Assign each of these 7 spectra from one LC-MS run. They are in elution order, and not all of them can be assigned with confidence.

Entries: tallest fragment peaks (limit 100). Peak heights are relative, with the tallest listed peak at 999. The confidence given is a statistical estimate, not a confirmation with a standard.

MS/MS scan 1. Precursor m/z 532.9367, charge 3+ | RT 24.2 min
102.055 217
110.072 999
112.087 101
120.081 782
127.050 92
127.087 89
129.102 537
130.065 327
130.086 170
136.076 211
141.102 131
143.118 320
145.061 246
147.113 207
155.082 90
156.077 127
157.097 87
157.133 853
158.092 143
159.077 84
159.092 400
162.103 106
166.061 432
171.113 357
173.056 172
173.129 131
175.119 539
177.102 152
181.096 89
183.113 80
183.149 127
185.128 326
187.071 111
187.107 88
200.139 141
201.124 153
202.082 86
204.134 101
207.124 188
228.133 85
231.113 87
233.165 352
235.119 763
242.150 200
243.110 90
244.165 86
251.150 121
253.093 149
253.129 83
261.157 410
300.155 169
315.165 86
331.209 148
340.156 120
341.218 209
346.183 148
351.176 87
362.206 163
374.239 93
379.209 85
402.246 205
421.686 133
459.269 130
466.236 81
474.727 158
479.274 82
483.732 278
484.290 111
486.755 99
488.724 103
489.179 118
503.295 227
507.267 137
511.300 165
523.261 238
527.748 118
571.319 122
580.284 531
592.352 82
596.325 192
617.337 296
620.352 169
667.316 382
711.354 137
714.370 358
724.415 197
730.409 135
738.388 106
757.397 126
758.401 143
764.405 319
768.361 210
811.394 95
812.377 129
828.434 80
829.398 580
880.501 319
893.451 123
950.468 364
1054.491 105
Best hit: KGNALSWATSGGSGFR at M+1 [near certain, 99%]
Calculated monoisotopic mass: 1594.7852 Da; Observed mass: 1595.788 Da (M+1 peak)
Interpreted peaks:
175.12: y1
379.21: y3
466.24: y4
523.26: y5
580.28: y6
667.32: y7
768.36: y8
484.29: b5
571.32: b6
757.40: b7
828.43: b8
158.09: y1-17
253.13: y5-18^2
177.10: b4-18^2
202.08: internal SGG
243.11: internal GNA
112.09: immonium R-17
120.08: immonium F
159.09: immonium W
758.40: b7 13C

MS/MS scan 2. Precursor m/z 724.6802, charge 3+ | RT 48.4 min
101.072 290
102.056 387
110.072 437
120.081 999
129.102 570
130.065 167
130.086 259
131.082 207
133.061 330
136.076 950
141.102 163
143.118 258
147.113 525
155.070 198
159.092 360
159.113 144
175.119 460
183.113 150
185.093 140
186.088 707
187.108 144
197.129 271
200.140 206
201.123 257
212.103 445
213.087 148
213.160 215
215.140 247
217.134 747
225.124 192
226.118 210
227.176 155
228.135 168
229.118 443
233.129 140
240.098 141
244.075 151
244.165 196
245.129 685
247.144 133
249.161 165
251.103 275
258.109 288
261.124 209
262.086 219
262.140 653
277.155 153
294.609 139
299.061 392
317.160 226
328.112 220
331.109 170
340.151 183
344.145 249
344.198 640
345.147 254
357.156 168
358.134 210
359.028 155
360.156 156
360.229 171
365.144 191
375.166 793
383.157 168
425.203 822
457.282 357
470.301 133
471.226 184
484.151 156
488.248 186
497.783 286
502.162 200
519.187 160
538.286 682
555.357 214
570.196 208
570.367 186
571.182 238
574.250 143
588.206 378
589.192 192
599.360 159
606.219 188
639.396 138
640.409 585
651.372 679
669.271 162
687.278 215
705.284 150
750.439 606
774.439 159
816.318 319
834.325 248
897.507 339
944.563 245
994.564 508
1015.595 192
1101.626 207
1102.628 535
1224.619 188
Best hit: QENM(+15.99)SVELDDPFVLLYDK at M+1 [near certain, 99%]
Calculated monoisotopic mass: 2170.0140 Da; Observed mass: 2171.019 Da (M+1 peak)
Interpreted peaks:
147.11: y1
262.14: y2
425.20: y3
538.29: y4
651.37: y5
750.44: y6
897.51: y7
994.56: y8
497.78: y8^2
1224.62: y10
258.11: b2
519.19: b4
606.22: b5
705.28: b6
834.33: b7
129.10: y1-18
130.09: y1-17
240.10: b2-18
502.16: b4-17
588.21: b5-18
589.19: b5-17
687.28: b6-18
816.32: b7-18
101.07: a1
328.11: internal DDP
344.15: internal LDD
344.20: internal PFV
360.16: internal DPF
360.23: internal FVL
457.28: internal PFVL
570.37: internal PFVLL
102.06: immonium E
120.08: immonium F
136.08: immonium Y

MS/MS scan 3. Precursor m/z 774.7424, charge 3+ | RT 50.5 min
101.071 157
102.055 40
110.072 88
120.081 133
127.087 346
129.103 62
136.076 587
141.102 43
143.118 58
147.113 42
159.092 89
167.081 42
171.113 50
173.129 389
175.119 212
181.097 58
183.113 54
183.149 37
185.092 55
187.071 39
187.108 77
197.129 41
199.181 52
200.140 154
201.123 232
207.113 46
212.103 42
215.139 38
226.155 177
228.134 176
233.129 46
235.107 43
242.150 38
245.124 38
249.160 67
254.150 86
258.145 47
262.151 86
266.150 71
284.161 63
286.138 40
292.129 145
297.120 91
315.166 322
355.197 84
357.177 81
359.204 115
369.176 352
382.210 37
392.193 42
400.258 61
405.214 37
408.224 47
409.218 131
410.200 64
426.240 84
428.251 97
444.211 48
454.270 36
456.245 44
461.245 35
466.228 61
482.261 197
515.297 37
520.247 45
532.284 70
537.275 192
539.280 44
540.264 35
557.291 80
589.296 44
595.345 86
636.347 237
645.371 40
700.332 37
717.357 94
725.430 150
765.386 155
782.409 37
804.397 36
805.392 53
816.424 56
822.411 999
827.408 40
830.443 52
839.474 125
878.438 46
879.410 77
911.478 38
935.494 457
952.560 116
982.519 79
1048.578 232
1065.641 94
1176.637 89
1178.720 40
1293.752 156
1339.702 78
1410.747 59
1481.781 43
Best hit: SLNIEPSVAAYQLLGEVQFSR at M+1 [near certain, 99%]
Calculated monoisotopic mass: 2320.2063 Da; Observed mass: 2321.205 Da (M+1 peak)
Interpreted peaks:
175.12: y1
262.15: y2
409.22: y3
537.28: y4
636.35: y5
765.39: y6
822.41: y7
935.49: y8
1048.58: y9
1176.64: y10
1339.70: y11
1410.75: y12
1481.78: y13
201.12: b2
315.17: b3
428.25: b4
557.29: b5
911.48: b9
982.52: b10
245.12: y2-17
392.19: y3-17
520.25: y4-17
804.40: y7-18
782.41: y14-17^2
183.11: b2-18
539.28: b5-18
540.26: b5-17
173.13: a2
400.26: a4
143.12: internal VA-28
167.08: internal PS-18
171.11: internal VA
185.09: internal PS
187.07: internal GE
187.11: internal SV
200.14: internal LN-28
207.11: internal AY-28
228.13: internal LN
235.11: internal AY
242.15: internal QL
258.15: internal SVA
266.15: internal PSV-18
284.16: internal PSV
286.14: internal GEV
292.13: internal YQ
355.20: internal PSVA
357.18: internal NIE
405.21: internal YQL
589.30: internal PSVAAY
101.07: immonium Q
102.06: immonium E
120.08: immonium F
136.08: immonium Y

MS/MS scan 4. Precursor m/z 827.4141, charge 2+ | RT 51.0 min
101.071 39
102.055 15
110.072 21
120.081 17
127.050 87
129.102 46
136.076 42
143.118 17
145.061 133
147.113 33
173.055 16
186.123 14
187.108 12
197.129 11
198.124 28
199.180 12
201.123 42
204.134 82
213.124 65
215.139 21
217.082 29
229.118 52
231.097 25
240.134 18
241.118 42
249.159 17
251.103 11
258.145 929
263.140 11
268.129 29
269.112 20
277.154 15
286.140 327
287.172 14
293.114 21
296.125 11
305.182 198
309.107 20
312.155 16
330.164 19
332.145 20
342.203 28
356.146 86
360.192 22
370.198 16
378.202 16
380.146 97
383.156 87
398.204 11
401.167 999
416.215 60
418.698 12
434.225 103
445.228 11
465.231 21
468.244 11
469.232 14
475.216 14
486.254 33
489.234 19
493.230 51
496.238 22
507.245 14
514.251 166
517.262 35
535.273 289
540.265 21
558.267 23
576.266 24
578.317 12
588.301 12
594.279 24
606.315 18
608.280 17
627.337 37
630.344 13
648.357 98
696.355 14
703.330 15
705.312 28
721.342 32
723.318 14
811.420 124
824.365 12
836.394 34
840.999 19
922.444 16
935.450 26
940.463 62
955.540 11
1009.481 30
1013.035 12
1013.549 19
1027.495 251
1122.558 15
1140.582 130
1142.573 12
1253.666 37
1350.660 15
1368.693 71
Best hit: (+57.02)-DLDLLSEYITETGK [likely, 75%]; D(+57.02)LDLLSEYITETGK [long shot, 10%]; other [long shot, 15%]
These differ only in where the modification sits.
Observed mass: 1652.814 Da
Interpreted peaks, taking the likeliest candidate:
147.11: y1
204.13: y2
305.18: y3
434.23: y4
535.27: y5
648.36: y6
811.42: y7
940.46: y8
1027.50: y9
1140.58: y10
1253.67: y11
1368.69: y12
173.06: b1
286.14: b2
401.17: b3
514.25: b4
627.34: b5
129.10: y1-18
186.12: y2-18
187.11: y2-17
287.17: y3-18
416.22: y4-18
517.26: y5-18
630.34: y6-18
922.44: y8-18
1009.48: y9-18
1122.56: y10-18
268.13: b2-18
383.16: b3-18
496.24: b4-18
696.36: b6-18
145.06: a1
258.15: a2
486.25: a4
197.13: internal IT-18
201.12: internal LS
215.14: internal IT
217.08: internal SE
229.12: internal LD
231.10: internal TE
249.16: internal YI-28
277.15: internal YI
293.11: internal EY
312.16: internal LSE-18
330.16: internal LSE
332.15: internal TET
342.20: internal LDL
360.19: internal YIT-18
378.20: internal YIT
380.15: internal SEY
445.23: internal ITET
493.23: internal LSEY
507.25: internal EYIT
102.06: immonium E
136.08: immonium Y

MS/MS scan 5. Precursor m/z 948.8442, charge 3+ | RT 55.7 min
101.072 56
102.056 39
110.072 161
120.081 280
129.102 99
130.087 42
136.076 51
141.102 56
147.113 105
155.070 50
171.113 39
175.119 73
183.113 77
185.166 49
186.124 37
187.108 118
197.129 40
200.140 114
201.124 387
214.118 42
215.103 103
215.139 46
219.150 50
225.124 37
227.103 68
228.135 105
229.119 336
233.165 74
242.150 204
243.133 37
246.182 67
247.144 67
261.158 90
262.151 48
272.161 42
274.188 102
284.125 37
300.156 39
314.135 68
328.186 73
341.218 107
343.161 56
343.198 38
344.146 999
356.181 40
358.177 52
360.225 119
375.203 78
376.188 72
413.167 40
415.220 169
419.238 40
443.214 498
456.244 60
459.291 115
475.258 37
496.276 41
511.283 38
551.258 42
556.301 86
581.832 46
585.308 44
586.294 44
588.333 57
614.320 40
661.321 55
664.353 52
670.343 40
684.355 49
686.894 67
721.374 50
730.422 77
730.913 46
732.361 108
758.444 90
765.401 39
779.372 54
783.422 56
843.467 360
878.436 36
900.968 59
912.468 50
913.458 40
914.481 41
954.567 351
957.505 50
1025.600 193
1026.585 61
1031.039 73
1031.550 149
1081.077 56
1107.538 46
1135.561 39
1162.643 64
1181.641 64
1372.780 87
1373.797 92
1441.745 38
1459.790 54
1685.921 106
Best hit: DIDVIQVFIDPESPLHAPVGLEVNVK at M+1 [near certain, 99%]
Calculated monoisotopic mass: 2842.5117 Da; Observed mass: 2843.511 Da (M+1 peak)
Interpreted peaks:
147.11: y1
246.18: y2
360.23: y3
459.29: y4
588.33: y5
758.44: y7
954.57: y9
1025.60: y10
1162.64: y11
581.83: y11^2
1372.78: y13
686.89: y13^2
730.42: y14^2
1685.92: y16
843.47: y16^2
900.97: y17^2
957.51: y18^2
1031.04: y19^2
229.12: b2
344.15: b3
443.21: b4
556.30: b5
684.36: b6
783.42: b7
129.10: y1-18
130.09: y1-17
343.20: y3-17
765.40: b7-18
912.47: b8-18
913.46: b8-17
201.12: a2
415.22: a4
171.11: internal GL
186.12: internal VN-28
187.11: internal DV-28
197.13: internal PV
200.14: internal QV-28
214.12: internal VN
215.10: internal DV
215.14: internal LE-28
219.15: internal VF-28
225.12: internal LE-18
227.10: internal PE
228.14: internal QV
233.17: internal FI-28
242.15: internal IQ
243.13: internal LE
247.14: internal VF
261.16: internal FI
300.16: internal GLE
314.14: internal PES
328.19: internal IDV
341.22: internal VIQ
343.16: internal EVN
375.20: internal QVF
376.19: internal FID
419.24: internal PLHA
456.24: internal DVIQ
475.26: internal VFID
496.28: internal PVGLE
101.07: immonium Q
102.06: immonium E
110.07: immonium H
120.08: immonium F

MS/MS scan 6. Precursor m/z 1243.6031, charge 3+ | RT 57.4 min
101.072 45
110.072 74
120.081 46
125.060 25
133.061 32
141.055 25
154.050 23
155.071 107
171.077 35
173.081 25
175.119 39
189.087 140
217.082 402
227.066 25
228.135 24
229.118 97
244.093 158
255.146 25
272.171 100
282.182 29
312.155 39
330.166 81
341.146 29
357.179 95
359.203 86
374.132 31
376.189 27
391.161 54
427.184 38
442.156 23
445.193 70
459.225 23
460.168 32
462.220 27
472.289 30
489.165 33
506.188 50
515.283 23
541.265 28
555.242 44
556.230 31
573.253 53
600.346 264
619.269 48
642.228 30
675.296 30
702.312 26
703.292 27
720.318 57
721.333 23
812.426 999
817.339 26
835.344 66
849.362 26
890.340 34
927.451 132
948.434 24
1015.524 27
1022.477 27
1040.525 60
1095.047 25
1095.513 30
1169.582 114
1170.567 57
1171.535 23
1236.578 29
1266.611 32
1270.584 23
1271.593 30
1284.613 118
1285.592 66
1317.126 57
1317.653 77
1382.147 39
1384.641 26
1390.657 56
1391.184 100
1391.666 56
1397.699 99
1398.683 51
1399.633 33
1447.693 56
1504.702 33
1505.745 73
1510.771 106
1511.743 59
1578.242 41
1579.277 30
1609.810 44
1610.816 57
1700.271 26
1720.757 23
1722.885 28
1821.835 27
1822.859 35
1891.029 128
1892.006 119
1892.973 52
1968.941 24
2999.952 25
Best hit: SEIDQFDLFTSQEC(+57.02)HPALVLLDELDPDQLSPR at M+1 [very likely, 90%]; SEIDQFDLFTSQ(+0.98)EC(+57.02)HPALVLLDELDPDQLSPR [long shot, 10%]
Either deamidation, or the instrument picked a heavier isotope.
Calculated monoisotopic mass: 3726.7723 Da; Observed mass: 3727.787 Da (M+1 peak)
Interpreted peaks, taking the likeliest candidate:
175.12: y1
272.17: y2
359.20: y3
472.29: y4
600.35: y5
812.43: y7
927.45: y8
1040.53: y9
1169.58: y10
1284.61: y11
1397.70: y12
1510.77: y13
1891.03: y17
1266.61: y22^2
1317.13: y23^2
1390.66: y24^2
217.08: b2
330.17: b3
445.19: b4
573.25: b5
720.32: b6
835.34: b7
948.43: b8
1095.51: b9
255.15: y2-17
228.14: y4-17^2
1382.15: y24-17^2
312.16: b3-18
427.18: b4-18
555.24: b5-18
556.23: b5-17
702.31: b6-18
703.29: b6-17
817.34: b7-18
1271.59: b22-17^2
189.09: a2
229.12: internal ID
244.09: internal DQ
282.18: internal PAL
341.15: internal PDQ
357.18: internal IDQ
376.19: internal FDL
391.16: internal DQF
506.19: internal DQFD
541.27: internal PDQLS
101.07: immonium Q
110.07: immonium H
120.08: immonium F

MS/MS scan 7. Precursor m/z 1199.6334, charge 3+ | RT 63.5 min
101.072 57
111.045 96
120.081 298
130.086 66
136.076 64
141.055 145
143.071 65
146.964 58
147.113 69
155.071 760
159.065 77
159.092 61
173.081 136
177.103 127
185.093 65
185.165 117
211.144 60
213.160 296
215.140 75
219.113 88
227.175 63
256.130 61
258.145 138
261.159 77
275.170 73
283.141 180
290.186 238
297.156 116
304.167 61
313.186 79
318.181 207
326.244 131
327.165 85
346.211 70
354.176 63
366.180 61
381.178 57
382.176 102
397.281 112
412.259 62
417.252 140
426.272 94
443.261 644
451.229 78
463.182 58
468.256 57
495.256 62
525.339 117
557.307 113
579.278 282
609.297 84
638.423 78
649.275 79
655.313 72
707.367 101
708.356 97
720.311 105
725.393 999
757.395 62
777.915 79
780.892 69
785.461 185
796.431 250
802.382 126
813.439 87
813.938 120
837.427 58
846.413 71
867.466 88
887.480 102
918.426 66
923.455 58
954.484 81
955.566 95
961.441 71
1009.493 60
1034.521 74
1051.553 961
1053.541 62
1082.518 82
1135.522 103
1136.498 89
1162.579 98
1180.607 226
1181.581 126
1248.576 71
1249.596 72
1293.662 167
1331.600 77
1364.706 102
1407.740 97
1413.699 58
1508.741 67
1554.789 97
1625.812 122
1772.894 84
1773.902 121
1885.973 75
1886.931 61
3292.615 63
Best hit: VLLAQLDAFAHDLFAFLTTGSAIEPSAAPANPAQK at M+1 [near certain, 99%]
Calculated monoisotopic mass: 3594.8722 Da; Observed mass: 3595.878 Da (M+1 peak)
Interpreted peaks:
147.11: y1
275.17: y2
346.21: y3
443.26: y4
557.31: y5
725.39: y7
796.43: y8
867.47: y9
954.48: y10
1051.55: y11
1180.61: y12
1293.66: y13
1364.71: y14
213.16: b2
326.24: b3
397.28: b4
525.34: b5
638.42: b6
1407.74: b13
777.92: b14^2
813.44: b15^2
130.09: y1-17
258.15: y2-17
708.36: y7-17
1034.52: y11-17
1162.58: y12-18
1413.70: y28-17^2
185.17: a2
185.09: internal PS
215.14: internal LT
219.11: internal AF
227.18: internal LL
256.13: internal PSA
261.16: internal LF
283.14: internal PAN
297.16: internal PAQ
313.19: internal LAQ
327.17: internal PSAA
354.18: internal APAN
366.18: internal HDL
426.27: internal LLAQ
451.23: internal PANPA
495.26: internal PSAAPA
101.07: immonium Q
120.08: immonium F
813.94: b15^2 13C

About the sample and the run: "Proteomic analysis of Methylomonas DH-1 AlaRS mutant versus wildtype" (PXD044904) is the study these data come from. In terms of species, the sample is from Methylomonas sp. Cleaved with trypsin. Recorded with HCD fragmentation (instrument: Q Exactive Plus).